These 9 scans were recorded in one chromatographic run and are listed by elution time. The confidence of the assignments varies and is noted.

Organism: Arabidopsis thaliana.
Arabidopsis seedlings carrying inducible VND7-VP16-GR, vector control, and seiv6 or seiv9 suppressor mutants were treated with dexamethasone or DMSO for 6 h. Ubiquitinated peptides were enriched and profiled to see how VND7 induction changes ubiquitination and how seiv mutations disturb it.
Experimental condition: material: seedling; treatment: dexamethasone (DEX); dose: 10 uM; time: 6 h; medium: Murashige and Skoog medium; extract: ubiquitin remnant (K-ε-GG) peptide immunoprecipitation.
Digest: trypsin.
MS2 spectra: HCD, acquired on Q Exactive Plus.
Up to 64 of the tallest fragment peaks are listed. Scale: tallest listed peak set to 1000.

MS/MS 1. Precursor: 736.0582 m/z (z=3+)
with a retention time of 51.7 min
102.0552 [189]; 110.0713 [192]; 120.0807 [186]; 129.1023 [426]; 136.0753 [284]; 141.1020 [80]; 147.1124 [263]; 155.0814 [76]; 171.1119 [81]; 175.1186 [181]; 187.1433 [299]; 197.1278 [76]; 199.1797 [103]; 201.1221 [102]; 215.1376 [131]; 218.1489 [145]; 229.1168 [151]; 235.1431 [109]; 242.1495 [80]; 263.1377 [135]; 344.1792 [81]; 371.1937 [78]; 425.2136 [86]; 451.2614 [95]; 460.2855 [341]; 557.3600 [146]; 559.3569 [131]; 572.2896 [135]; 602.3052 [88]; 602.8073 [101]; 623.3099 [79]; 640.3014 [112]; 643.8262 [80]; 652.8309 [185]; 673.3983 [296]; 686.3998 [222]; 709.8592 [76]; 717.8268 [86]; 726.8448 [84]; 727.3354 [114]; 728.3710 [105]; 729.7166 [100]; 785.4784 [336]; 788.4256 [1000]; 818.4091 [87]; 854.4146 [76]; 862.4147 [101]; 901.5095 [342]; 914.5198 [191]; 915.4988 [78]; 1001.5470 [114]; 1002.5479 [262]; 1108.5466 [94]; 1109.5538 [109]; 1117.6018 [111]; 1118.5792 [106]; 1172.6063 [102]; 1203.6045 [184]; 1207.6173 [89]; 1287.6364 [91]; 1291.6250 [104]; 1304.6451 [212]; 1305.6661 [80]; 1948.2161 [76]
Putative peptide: KTITLEVESSDTIDNVK(gg)AK with an M+1 precursor [99%]
Ions assigned:
102.0552 [189] <imm(E)>; 110.0713 [192] <?>; 120.0807 [186] <?>; 129.1023 [426] <y1-H2O>; 136.0753 [284] <?>; 141.1020 [80] <?>; 147.1124 [263] <y1>; 155.0814 [76] <?>; 171.1119 [81] <?>; 175.1186 [181] <?>; 187.1433 [299] <internal TI-CO>; 197.1278 [76] <internal TI-H2O>; 199.1797 [103] <?>; 201.1221 [102] <y2-NH3>; 215.1376 [131] <internal TI>; 218.1489 [145] <y2>; 229.1168 [151] <internal EV>; 235.1431 [109] <?>; 242.1495 [80] <?>; 263.1377 [135] <?>; 344.1792 [81] <internal TLE>; 371.1937 [78] <?>; 425.2136 [86] <?>; 451.2614 [95] <y7^2>; 460.2855 [341] <y3>; 557.3600 [146] <b5>; 559.3569 [131] <y4>; 572.2896 [135] <?>; 602.3052 [88] <b11^2>; 602.8073 [101] <y10^2>; 623.3099 [79] <?>; 640.3014 [112] <?>; 643.8262 [80] <b12-H2O^2>; 652.8309 [185] <b12^2>; 673.3983 [296] <y5>; 686.3998 [222] <b6>; 709.8592 [76] <?>; 717.8268 [86] <?>; 726.8448 [84] <?>; 727.3354 [114] <?>; 728.3710 [105] <?>; 729.7166 [100] <precursor-H2O^3>; 785.4784 [336] <b7>; 788.4256 [1000] <y6>; 818.4091 [87] <?>; 854.4146 [76] <?>; 862.4147 [101] <?>; 901.5095 [342] <y7>; 914.5198 [191] <b8>; 915.4988 [78] <?>; 1001.5470 [114] <b9>; 1002.5479 [262] <y8>; 1108.5466 [94] <?>; 1109.5538 [109] <?>; 1117.6018 [111] <y9>; 1118.5792 [106] <?>; 1172.6063 [102] <?>; 1203.6045 [184] <b11>; 1207.6173 [89] <?>; 1287.6364 [91] <b12-NH3>; 1291.6250 [104] <y11>; 1304.6451 [212] <b12>; 1305.6661 [80] <?>; 1948.2161 [76] <?>

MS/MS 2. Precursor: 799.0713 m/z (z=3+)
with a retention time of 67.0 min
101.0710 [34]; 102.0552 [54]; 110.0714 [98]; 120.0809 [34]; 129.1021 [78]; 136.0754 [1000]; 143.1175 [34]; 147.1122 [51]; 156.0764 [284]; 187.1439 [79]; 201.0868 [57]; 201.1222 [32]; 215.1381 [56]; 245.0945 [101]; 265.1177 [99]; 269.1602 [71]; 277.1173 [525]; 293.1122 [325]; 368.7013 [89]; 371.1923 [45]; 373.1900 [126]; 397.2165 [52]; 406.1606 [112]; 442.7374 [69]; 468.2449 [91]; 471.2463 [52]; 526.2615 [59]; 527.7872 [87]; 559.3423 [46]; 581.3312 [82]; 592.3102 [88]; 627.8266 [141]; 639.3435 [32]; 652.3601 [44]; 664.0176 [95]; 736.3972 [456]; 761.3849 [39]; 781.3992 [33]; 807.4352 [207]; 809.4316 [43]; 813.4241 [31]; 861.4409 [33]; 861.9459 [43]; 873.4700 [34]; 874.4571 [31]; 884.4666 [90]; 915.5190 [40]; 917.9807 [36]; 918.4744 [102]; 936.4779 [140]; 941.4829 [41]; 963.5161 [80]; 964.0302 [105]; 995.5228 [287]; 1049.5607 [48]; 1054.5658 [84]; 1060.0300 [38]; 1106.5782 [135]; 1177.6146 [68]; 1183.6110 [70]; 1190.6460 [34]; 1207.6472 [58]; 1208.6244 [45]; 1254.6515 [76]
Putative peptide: no reliable match

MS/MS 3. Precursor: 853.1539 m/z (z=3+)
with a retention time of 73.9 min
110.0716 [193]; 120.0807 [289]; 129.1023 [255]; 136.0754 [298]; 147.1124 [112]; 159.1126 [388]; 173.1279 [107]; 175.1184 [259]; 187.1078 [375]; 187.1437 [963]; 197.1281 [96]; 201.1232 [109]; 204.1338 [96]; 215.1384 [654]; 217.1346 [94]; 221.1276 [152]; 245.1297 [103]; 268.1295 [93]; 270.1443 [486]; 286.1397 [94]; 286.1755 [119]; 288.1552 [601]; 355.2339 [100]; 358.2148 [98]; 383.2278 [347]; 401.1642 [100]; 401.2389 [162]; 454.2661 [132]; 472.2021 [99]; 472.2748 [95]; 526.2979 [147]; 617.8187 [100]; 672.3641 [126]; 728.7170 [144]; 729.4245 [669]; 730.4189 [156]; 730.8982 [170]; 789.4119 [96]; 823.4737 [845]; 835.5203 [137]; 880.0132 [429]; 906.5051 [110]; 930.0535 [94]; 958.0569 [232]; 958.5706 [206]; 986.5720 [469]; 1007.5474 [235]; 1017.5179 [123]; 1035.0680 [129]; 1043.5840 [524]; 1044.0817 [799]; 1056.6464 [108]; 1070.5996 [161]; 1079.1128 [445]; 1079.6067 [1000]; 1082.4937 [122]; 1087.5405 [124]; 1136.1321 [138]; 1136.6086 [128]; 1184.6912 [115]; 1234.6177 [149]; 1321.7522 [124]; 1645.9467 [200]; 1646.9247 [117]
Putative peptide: SVTIANGGVLPNIHQTLLPSK(gg)VGK [99%]
Ions assigned:
110.0716 [193] <imm(H)>; 120.0807 [289] <?>; 129.1023 [255] <y1-H2O>; 136.0754 [298] <?>; 147.1124 [112] <y1>; 159.1126 [388] <a2>; 173.1279 [107] <internal VT-CO>; 175.1184 [259] <?>; 187.1078 [375] <b2>; 187.1437 [963] <internal TI-CO>; 197.1281 [96] <internal TI-H2O>; 201.1232 [109] <internal VT>; 204.1338 [96] <y2>; 215.1384 [654] <internal TI>; 217.1346 [94] <?>; 221.1276 [152] <?>; 245.1297 [103] <?>; 268.1295 [93] <?>; 270.1443 [486] <b3-H2O>; 286.1397 [94] <?>; 286.1755 [119] <y3-NH3>; 288.1552 [601] <b3>; 355.2339 [100] <?>; 358.2148 [98] <?>; 383.2278 [347] <b4-H2O>; 401.1642 [100] <?>; 401.2389 [162] <b4>; 454.2661 [132] <b5-H2O>; 472.2021 [99] <?>; 472.2748 [95] <b5>; 526.2979 [147] <internal PSK(gg)V>; 617.8187 [100] <?>; 672.3641 [126] <?>; 728.7170 [144] <?>; 729.4245 [669] <y6>; 730.4189 [156] <?>; 730.8982 [170] <?>; 789.4119 [96] <?>; 823.4737 [845] <y14^2>; 835.5203 [137] <?>; 880.0132 [429] <y15^2>; 906.5051 [110] <b18-NH3^2>; 930.0535 [94] <?>; 958.0569 [232] <y17^2>; 958.5706 [206] <?>; 986.5720 [469] <y18^2>; 1007.5474 [235] <?>; 1017.5179 [123] <?>; 1035.0680 [129] <y19-NH3^2>; 1043.5840 [524] <y19^2>; 1044.0817 [799] <y19^2 iso1>; 1056.6464 [108] <y9>; 1070.5996 [161] <y20-NH3^2>; 1079.1128 [445] <y20^2>; 1079.6067 [1000] <y20^2 iso1>; 1082.4937 [122] <?>; 1087.5405 [124] <?>; 1136.1321 [138] <?>; 1136.6086 [128] <?>; 1184.6912 [115] <y10>; 1234.6177 [149] <?>; 1321.7522 [124] <y11>; 1645.9467 [200] <y14>; 1646.9247 [117] <?>

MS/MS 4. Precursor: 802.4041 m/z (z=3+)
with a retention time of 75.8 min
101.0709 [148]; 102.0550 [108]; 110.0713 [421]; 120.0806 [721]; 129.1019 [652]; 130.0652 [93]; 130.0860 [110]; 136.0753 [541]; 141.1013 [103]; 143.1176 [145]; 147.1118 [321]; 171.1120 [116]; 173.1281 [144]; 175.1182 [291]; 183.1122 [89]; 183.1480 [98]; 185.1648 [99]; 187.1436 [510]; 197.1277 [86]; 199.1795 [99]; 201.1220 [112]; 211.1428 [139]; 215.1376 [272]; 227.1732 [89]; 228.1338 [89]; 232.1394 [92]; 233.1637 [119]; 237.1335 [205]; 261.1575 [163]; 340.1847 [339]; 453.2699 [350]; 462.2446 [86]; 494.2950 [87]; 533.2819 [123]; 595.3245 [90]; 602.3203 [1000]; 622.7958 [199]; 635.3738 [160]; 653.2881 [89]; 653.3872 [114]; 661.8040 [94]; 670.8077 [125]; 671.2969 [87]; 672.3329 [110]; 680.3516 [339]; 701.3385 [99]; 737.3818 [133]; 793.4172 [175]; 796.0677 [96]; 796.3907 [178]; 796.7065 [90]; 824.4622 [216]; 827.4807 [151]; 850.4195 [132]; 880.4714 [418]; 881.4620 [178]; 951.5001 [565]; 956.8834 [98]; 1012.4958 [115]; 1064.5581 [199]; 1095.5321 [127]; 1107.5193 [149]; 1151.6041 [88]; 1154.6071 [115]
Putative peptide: VHQK(gg)GGETSTNSIASIFAWTR with an M+1 precursor [90%]; else VHQK(gg)GGETSTN(deam)SIASIFAWTR [5%]
Either deamidation, or the instrument picked a heavier isotope.
Ions assigned, assuming the first:
101.0709 [148] <imm(Q)>; 102.0550 [108] <imm(E)>; 110.0713 [421] <imm(H)>; 120.0806 [721] <imm(F)>; 129.1019 [652] <?>; 130.0652 [93] <?>; 130.0860 [110] <?>; 136.0753 [541] <?>; 141.1013 [103] <?>; 143.1176 [145] <?>; 147.1118 [321] <?>; 171.1120 [116] <?>; 173.1281 [144] <?>; 175.1182 [291] <y1>; 183.1122 [89] <?>; 183.1480 [98] <?>; 185.1648 [99] <?>; 187.1436 [510] <?>; 197.1277 [86] <?>; 199.1795 [99] <?>; 201.1220 [112] <?>; 211.1428 [139] <?>; 215.1376 [272] <?>; 227.1732 [89] <?>; 228.1338 [89] <?>; 232.1394 [92] <?>; 233.1637 [119] <?>; 237.1335 [205] <b2>; 261.1575 [163] <?>; 340.1847 [339] <?>; 453.2699 [350] <?>; 462.2446 [86] <y3>; 494.2950 [87] <?>; 533.2819 [123] <y4>; 595.3245 [90] <?>; 602.3203 [1000] <?>; 622.7958 [199] <?>; 635.3738 [160] <?>; 653.2881 [89] <?>; 653.3872 [114] <?>; 661.8040 [94] <b12-H2O^2>; 670.8077 [125] <b12^2>; 671.2969 [87] <?>; 672.3329 [110] <?>; 680.3516 [339] <y5>; 701.3385 [99] <?>; 737.3818 [133] <?>; 793.4172 [175] <?>; 796.0677 [96] <precursor-H2O^3>; 796.3907 [178] <precursor-NH3^3>; 796.7065 [90] <?>; 824.4622 [216] <?>; 827.4807 [151] <?>; 850.4195 [132] <b7>; 880.4714 [418] <y7>; 881.4620 [178] <?>; 951.5001 [565] <y8>; 956.8834 [98] <?>; 1012.4958 [115] <?>; 1064.5581 [199] <?>; 1095.5321 [127] <?>; 1107.5193 [149] <?>; 1151.6041 [88] <y10>; 1154.6071 [115] <?>

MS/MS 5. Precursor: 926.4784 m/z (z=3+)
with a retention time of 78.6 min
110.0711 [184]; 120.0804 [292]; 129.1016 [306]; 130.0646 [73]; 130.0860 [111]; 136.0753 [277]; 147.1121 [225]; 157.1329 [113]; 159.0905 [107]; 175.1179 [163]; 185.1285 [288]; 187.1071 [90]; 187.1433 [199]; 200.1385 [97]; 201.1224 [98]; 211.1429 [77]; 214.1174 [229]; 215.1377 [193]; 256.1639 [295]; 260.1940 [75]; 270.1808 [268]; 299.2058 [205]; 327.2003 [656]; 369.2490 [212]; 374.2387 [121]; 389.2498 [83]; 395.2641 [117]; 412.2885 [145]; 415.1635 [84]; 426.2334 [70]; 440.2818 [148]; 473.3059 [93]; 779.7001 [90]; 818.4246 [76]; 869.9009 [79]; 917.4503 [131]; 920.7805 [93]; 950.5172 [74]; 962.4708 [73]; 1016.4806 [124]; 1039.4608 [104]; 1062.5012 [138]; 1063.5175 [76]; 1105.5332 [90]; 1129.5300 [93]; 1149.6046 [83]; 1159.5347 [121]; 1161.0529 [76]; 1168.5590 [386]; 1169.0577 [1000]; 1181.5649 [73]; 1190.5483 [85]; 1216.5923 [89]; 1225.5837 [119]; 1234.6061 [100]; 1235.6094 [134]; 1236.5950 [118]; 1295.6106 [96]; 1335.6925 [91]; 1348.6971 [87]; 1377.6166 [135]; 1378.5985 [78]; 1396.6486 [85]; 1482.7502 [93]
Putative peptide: IAAALPGMETLSSTK(gg)QEDMVDVNLK with an M+2 precursor [90%]
Ions assigned:
110.0711 [184] <?>; 120.0804 [292] <?>; 129.1016 [306] <y1-H2O>; 130.0646 [73] <?>; 130.0860 [111] <y1-NH3>; 136.0753 [277] <?>; 147.1121 [225] <y1>; 157.1329 [113] <a2>; 159.0905 [107] <?>; 175.1179 [163] <?>; 185.1285 [288] <b2>; 187.1071 [90] <?>; 187.1433 [199] <?>; 200.1385 [97] <?>; 201.1224 [98] <?>; 211.1429 [77] <?>; 214.1174 [229] <internal AAA>; 215.1377 [193] <?>; 256.1639 [295] <b3>; 260.1940 [75] <y2>; 270.1808 [268] <?>; 299.2058 [205] <a4>; 327.2003 [656] <b4>; 369.2490 [212] <?>; 374.2387 [121] <y3>; 389.2498 [83] <?>; 395.2641 [117] <?>; 412.2885 [145] <a5>; 415.1635 [84] <internal PGME>; 426.2334 [70] <?>; 440.2818 [148] <b5>; 473.3059 [93] <y4>; 779.7001 [90] <?>; 818.4246 [76] <y7>; 869.9009 [79] <?>; 917.4503 [131] <?>; 920.7805 [93] <?>; 950.5172 [74] <?>; 962.4708 [73] <?>; 1016.4806 [124] <?>; 1039.4608 [104] <?>; 1062.5012 [138] <y9>; 1063.5175 [76] <?>; 1105.5332 [90] <?>; 1129.5300 [93] <?>; 1149.6046 [83] <?>; 1159.5347 [121] <y20-H2O^2>; 1161.0529 [76] <?>; 1168.5590 [386] <y20^2>; 1169.0577 [1000] <y20^2 iso1>; 1181.5649 [73] <?>; 1190.5483 [85] <y10>; 1216.5923 [89] <y21-NH3^2>; 1225.5837 [119] <?>; 1234.6061 [100] <?>; 1235.6094 [134] <?>; 1236.5950 [118] <?>; 1295.6106 [96] <?>; 1335.6925 [91] <?>; 1348.6971 [87] <?>; 1377.6166 [135] <?>; 1378.5985 [78] <?>; 1396.6486 [85] <?>; 1482.7502 [93] <?>

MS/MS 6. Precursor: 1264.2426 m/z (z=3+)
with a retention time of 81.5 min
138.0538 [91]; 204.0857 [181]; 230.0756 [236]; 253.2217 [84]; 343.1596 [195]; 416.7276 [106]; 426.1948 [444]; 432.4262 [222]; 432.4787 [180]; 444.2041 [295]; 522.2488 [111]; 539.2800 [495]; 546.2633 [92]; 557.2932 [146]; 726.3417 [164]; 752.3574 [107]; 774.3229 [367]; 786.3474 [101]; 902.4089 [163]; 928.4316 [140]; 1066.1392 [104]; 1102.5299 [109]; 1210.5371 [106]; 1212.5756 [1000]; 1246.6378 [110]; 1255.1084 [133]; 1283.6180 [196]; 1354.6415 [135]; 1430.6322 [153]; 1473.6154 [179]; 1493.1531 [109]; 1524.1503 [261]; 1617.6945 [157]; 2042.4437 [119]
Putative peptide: DNLTLWTSDM(ox)QDDVADDIK(gg)EAAPAAAKPADEQQS with an M+1 precursor [85%]; else something else [15%]
Ions assigned:
138.0538 [91] <?>; 204.0857 [181] <?>; 230.0756 [236] <b2>; 253.2217 [84] <?>; 343.1596 [195] <b3>; 416.7276 [106] <?>; 426.1948 [444] <b4-H2O>; 432.4262 [222] <?>; 432.4787 [180] <?>; 444.2041 [295] <b4>; 522.2488 [111] <?>; 539.2800 [495] <b5-H2O>; 546.2633 [92] <?>; 557.2932 [146] <b5>; 726.3417 [164] <b6-NH3>; 752.3574 [107] <?>; 774.3229 [367] <y7>; 786.3474 [101] <?>; 902.4089 [163] <y8>; 928.4316 [140] <?>; 1066.1392 [104] <?>; 1102.5299 [109] <?>; 1210.5371 [106] <?>; 1212.5756 [1000] <y12>; 1246.6378 [110] <?>; 1255.1084 [133] <?>; 1283.6180 [196] <y13>; 1354.6415 [135] <y14>; 1430.6322 [153] <?>; 1473.6154 [179] <y27^2>; 1493.1531 [109] <?>; 1524.1503 [261] <y28^2>; 1617.6945 [157] <?>; 2042.4437 [119] <?>

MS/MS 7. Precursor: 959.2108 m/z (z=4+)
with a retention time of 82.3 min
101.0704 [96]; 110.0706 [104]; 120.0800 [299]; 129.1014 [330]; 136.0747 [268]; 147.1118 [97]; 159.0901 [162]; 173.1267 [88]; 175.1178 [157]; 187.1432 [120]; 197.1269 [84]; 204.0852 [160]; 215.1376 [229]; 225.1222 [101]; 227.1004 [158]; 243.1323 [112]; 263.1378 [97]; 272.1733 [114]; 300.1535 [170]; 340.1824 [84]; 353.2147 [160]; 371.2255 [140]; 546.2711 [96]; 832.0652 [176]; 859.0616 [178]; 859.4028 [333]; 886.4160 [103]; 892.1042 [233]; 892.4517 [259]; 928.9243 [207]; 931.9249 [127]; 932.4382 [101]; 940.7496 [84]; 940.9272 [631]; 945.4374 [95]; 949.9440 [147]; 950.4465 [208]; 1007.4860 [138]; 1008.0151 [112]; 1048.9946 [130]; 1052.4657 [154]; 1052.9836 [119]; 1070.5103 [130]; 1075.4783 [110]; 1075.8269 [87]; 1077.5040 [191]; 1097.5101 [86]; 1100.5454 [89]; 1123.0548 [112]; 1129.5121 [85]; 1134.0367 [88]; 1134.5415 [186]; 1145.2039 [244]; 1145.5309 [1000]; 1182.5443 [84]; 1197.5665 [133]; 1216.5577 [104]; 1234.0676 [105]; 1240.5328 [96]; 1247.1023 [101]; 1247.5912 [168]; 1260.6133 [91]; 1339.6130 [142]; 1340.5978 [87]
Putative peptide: WFDTNYHYIVPELGPEVNFSYASHK(gg)AVNEYK with an M+2 precursor [85%]; else something else [15%]
Ions assigned:
101.0704 [96] <?>; 110.0706 [104] <imm(H)>; 120.0800 [299] <imm(F)>; 129.1014 [330] <y1-H2O>; 136.0747 [268] <imm(Y)>; 147.1118 [97] <y1>; 159.0901 [162] <imm(W)>; 173.1267 [88] <?>; 175.1178 [157] <?>; 187.1432 [120] <?>; 197.1269 [84] <?>; 204.0852 [160] <?>; 215.1376 [229] <?>; 225.1222 [101] <?>; 227.1004 [158] <?>; 243.1323 [112] <?>; 263.1378 [97] <?>; 272.1733 [114] <?>; 300.1535 [170] <internal ELG>; 340.1824 [84] <internal PEL>; 353.2147 [160] <?>; 371.2255 [140] <?>; 546.2711 [96] <?>; 832.0652 [176] <?>; 859.0616 [178] <?>; 859.4028 [333] <b14-H2O^2>; 886.4160 [103] <y14^2>; 892.1042 [233] <?>; 892.4517 [259] <?>; 928.9243 [207] <?>; 931.9249 [127] <?>; 932.4382 [101] <?>; 940.7496 [84] <?>; 940.9272 [631] <?>; 945.4374 [95] <?>; 949.9440 [147] <?>; 950.4465 [208] <?>; 1007.4860 [138] <?>; 1008.0151 [112] <?>; 1048.9946 [130] <y17^2>; 1052.4657 [154] <?>; 1052.9836 [119] <?>; 1070.5103 [130] <?>; 1075.4783 [110] <?>; 1075.8269 [87] <?>; 1077.5040 [191] <y18^2>; 1097.5101 [86] <?>; 1100.5454 [89] <?>; 1123.0548 [112] <?>; 1129.5121 [85] <?>; 1134.0367 [88] <y19^2>; 1134.5415 [186] <y19^2 iso1>; 1145.2039 [244] <?>; 1145.5309 [1000] <?>; 1182.5443 [84] <?>; 1197.5665 [133] <?>; 1216.5577 [104] <?>; 1234.0676 [105] <?>; 1240.5328 [96] <b9>; 1247.1023 [101] <y21^2>; 1247.5912 [168] <?>; 1260.6133 [91] <y10>; 1339.6130 [142] <b10>; 1340.5978 [87] <?>

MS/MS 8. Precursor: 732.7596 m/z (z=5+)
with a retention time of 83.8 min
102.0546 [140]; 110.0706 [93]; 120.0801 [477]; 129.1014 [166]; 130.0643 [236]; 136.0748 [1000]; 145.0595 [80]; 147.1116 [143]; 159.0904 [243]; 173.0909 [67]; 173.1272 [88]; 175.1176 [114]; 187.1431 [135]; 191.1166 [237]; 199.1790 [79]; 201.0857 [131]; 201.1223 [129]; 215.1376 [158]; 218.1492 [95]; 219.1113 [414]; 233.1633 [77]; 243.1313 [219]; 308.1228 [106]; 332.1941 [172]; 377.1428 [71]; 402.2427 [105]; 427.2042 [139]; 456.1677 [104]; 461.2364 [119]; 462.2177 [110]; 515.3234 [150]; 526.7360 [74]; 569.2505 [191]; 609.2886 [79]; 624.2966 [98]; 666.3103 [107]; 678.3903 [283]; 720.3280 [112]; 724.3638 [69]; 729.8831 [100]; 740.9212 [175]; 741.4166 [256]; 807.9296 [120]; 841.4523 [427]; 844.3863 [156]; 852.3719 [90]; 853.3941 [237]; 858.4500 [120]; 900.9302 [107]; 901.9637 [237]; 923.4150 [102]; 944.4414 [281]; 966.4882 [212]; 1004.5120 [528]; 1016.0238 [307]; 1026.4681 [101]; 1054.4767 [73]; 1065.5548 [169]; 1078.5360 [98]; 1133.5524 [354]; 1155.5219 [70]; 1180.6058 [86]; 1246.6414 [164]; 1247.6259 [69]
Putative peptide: NPEDIPWAEAGADYVVESTGVFTDKDK(gg)AAAHLK with an M+1 precursor [50%]; else NPEDIPWAEAGADYVVESTGVFTDK(gg)DKAAAHLK with an M+1 precursor [35%]; else something else [15%]
Positional isomers that this scan does not fully resolve.
Ions assigned, assuming the first:
102.0546 [140] <imm(E)>; 110.0706 [93] <imm(H)>; 120.0801 [477] <imm(F)>; 129.1014 [166] <y1-H2O>; 130.0643 [236] <?>; 136.0748 [1000] <imm(Y)>; 145.0595 [80] <?>; 147.1116 [143] <y1>; 159.0904 [243] <imm(W)>; 173.0909 [67] <?>; 173.1272 [88] <?>; 175.1176 [114] <?>; 187.1431 [135] <?>; 191.1166 [237] <?>; 199.1790 [79] <?>; 201.0857 [131] <?>; 201.1223 [129] <?>; 215.1376 [158] <?>; 218.1492 [95] <?>; 219.1113 [414] <?>; 233.1633 [77] <?>; 243.1313 [219] <?>; 308.1228 [106] <?>; 332.1941 [172] <?>; 377.1428 [71] <?>; 402.2427 [105] <?>; 427.2042 [139] <?>; 456.1677 [104] <b4>; 461.2364 [119] <?>; 462.2177 [110] <?>; 515.3234 [150] <?>; 526.7360 [74] <?>; 569.2505 [191] <b5>; 609.2886 [79] <?>; 624.2966 [98] <?>; 666.3103 [107] <b6>; 678.3903 [283] <?>; 720.3280 [112] <?>; 724.3638 [69] <?>; 729.8831 [100] <y12^2>; 740.9212 [175] <?>; 741.4166 [256] <?>; 807.9296 [120] <y14^2>; 841.4523 [427] <?>; 844.3863 [156] <?>; 852.3719 [90] <b7>; 853.3941 [237] <?>; 858.4500 [120] <y15^2>; 900.9302 [107] <?>; 901.9637 [237] <y16^2>; 923.4150 [102] <b8>; 944.4414 [281] <?>; 966.4882 [212] <y17^2>; 1004.5120 [528] <?>; 1016.0238 [307] <y18^2>; 1026.4681 [101] <?>; 1054.4767 [73] <?>; 1065.5548 [169] <y19^2>; 1078.5360 [98] <?>; 1133.5524 [354] <?>; 1155.5219 [70] <?>; 1180.6058 [86] <?>; 1246.6414 [164] <?>; 1247.6259 [69] <?>

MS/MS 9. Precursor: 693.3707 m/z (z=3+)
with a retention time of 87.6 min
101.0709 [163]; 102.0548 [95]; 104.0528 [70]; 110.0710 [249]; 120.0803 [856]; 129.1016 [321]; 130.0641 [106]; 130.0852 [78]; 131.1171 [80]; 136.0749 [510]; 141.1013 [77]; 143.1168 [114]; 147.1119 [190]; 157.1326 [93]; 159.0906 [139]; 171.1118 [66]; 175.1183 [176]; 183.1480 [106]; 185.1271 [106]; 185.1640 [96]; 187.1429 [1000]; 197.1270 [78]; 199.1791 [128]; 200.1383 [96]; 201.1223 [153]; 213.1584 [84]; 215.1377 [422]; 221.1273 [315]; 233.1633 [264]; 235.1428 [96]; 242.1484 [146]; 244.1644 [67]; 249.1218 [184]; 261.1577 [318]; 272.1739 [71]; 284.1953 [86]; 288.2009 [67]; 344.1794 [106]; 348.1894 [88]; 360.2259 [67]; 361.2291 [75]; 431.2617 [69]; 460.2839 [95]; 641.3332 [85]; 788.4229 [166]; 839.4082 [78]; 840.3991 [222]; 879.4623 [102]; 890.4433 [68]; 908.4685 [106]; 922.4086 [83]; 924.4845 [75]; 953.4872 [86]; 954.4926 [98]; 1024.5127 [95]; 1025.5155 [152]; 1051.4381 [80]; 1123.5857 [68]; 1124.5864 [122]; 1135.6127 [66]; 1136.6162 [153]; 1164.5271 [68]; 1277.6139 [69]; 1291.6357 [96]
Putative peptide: TITLEVQSSDTIDNVK(gg)AK with an M+2 precursor [80%]; else something else [20%]
Ions assigned:
101.0709 [163] <imm(Q)>; 102.0548 [95] <imm(E)>; 104.0528 [70] <?>; 110.0710 [249] <?>; 120.0803 [856] <?>; 129.1016 [321] <y1-H2O>; 130.0641 [106] <?>; 130.0852 [78] <y1-NH3>; 131.1171 [80] <?>; 136.0749 [510] <?>; 141.1013 [77] <?>; 143.1168 [114] <?>; 147.1119 [190] <y1>; 157.1326 [93] <?>; 159.0906 [139] <?>; 171.1118 [66] <?>; 175.1183 [176] <?>; 183.1480 [106] <?>; 185.1271 [106] <?>; 185.1640 [96] <?>; 187.1429 [1000] <a2>; 197.1270 [78] <b2-H2O>; 199.1791 [128] <?>; 200.1383 [96] <y2-H2O>; 201.1223 [153] <y2-NH3>; 213.1584 [84] <?>; 215.1377 [422] <b2>; 221.1273 [315] <?>; 233.1633 [264] <?>; 235.1428 [96] <?>; 242.1484 [146] <?>; 244.1644 [67] <?>; 249.1218 [184] <?>; 261.1577 [318] <?>; 272.1739 [71] <?>; 284.1953 [86] <?>; 288.2009 [67] <?>; 344.1794 [106] <internal TLE>; 348.1894 [88] <?>; 360.2259 [67] <?>; 361.2291 [75] <?>; 431.2617 [69] <?>; 460.2839 [95] <y3>; 641.3332 [85] <?>; 788.4229 [166] <y6>; 839.4082 [78] <?>; 840.3991 [222] <?>; 879.4623 [102] <?>; 890.4433 [68] <?>; 908.4685 [106] <?>; 922.4086 [83] <?>; 924.4845 [75] <?>; 953.4872 [86] <?>; 954.4926 [98] <?>; 1024.5127 [95] <?>; 1025.5155 [152] <?>; 1051.4381 [80] <?>; 1123.5857 [68] <?>; 1124.5864 [122] <?>; 1135.6127 [66] <?>; 1136.6162 [153] <?>; 1164.5271 [68] <?>; 1277.6139 [69] <?>; 1291.6357 [96] <y11>